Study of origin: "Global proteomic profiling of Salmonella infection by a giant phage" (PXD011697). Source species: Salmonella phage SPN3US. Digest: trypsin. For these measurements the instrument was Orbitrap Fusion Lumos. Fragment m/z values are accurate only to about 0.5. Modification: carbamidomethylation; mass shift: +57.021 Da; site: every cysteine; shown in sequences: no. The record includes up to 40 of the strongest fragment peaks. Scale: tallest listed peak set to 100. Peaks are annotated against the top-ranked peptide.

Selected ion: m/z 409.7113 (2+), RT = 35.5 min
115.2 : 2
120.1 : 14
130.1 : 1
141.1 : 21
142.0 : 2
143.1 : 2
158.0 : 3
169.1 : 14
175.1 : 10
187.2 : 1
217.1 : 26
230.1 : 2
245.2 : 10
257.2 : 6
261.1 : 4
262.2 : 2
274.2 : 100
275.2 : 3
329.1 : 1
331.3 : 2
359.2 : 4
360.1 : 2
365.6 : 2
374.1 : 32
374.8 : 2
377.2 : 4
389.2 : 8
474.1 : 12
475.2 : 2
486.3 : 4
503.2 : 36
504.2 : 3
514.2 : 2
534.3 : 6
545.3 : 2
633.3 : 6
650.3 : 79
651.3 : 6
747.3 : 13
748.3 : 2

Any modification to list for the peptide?
No, nothing to report.

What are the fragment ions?
175.1 [y1] | 274.2 [y2] | 389.2 [y3] | 503.2 [y4] | 650.3 [y5] | 747.3 [y6] | 374.1 [y6^2+] | 169.1 [b2] | 158.0 [y1-17] | 257.2 [y2-17] | 486.3 [y4-17] | 633.3 [y5-17] | 141.1 [a2] | 120.1 [imm. F] | 504.2 [y4 13C] | 651.3 [y5 13C] | 748.3 [y6 13C]

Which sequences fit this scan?
APFNDVR
Confidence in the match: 99%

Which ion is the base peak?
The peak at m/z 274.2 is the ion y2, which here means the last 2 residues (VR), charge 1+.

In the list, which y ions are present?
y1, y2, y3, y4, y5 and y6.

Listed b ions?
b2.

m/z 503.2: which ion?
What appears at m/z 503.2 is y4, namely the last 4 residues (NDVR), charge 1+.